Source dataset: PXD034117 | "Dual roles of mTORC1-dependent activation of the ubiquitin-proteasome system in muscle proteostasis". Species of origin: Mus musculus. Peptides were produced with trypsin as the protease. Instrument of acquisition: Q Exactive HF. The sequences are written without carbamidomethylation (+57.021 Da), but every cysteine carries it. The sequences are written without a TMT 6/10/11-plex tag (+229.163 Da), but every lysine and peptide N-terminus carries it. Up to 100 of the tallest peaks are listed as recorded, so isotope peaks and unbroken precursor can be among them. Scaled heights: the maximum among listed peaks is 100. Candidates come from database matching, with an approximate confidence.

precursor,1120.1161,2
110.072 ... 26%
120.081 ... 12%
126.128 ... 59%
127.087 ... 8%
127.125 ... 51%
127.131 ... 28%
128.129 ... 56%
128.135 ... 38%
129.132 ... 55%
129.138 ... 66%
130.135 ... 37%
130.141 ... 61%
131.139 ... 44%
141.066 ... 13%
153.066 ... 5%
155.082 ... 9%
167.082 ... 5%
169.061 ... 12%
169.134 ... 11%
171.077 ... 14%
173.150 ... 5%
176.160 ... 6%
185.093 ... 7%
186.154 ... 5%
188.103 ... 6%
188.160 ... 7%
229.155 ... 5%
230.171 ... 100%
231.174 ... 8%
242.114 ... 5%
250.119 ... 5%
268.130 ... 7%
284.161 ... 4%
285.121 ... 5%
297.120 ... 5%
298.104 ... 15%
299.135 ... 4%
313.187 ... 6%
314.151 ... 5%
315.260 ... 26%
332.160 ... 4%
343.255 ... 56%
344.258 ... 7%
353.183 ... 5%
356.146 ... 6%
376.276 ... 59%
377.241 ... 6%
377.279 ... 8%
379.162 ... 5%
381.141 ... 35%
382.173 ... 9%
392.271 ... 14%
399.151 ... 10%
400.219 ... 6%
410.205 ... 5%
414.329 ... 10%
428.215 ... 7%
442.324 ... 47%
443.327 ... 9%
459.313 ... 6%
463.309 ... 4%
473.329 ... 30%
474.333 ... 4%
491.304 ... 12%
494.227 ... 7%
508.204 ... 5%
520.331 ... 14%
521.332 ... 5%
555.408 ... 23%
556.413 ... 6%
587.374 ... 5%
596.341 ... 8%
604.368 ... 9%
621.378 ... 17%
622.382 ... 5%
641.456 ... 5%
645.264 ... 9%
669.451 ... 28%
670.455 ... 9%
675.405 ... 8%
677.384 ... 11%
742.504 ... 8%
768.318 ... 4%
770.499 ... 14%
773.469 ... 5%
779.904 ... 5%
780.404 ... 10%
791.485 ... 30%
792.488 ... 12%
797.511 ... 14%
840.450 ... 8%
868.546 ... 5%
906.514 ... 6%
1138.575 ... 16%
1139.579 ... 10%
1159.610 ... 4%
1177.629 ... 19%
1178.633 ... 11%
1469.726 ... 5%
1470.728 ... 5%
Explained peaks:
y1 +K	376.276
y2 +D	491.304
y3 +W	677.384
y4 +Y	840.450
y7 +PSN	1138.575
y10 +PSF	1469.726
b1 +L	343.255
b2 +V	442.324
b3 +L	555.408
b4 +N	669.451
b5 +T	770.499
a1	315.260
a2	414.329
a4	641.456
a5	742.504
internal PSN	299.135
internal PSF-H2O	314.151
internal PSF	332.160
imm. F	120.081
cleaved tag	230.171
tag reporter	126.128
tag reporter	127.125
tag reporter	127.131
tag reporter	128.129
tag reporter	128.135
tag reporter	129.132
tag reporter	129.138
tag reporter	130.135
tag reporter	130.141
tag reporter	131.139
cleaved tag isotope	231.174
b1 isotope	344.258
y1 isotope	377.279
b2 isotope	443.327
b3 isotope	556.413
b4 isotope	670.455
y7 isotope	1139.579
y10 isotope	1470.728
Ranked matches:
1) LVLNTPSFPSNYWDK (confidence 0.99)
Mods: only the fixed ones
Chemical formula: C100[13C]8H161N21[15N]2O28
Monoisotopic mass: 2238.2090 Da
Precursor mass error: +3.8 ppm
Intensity explained: 64%
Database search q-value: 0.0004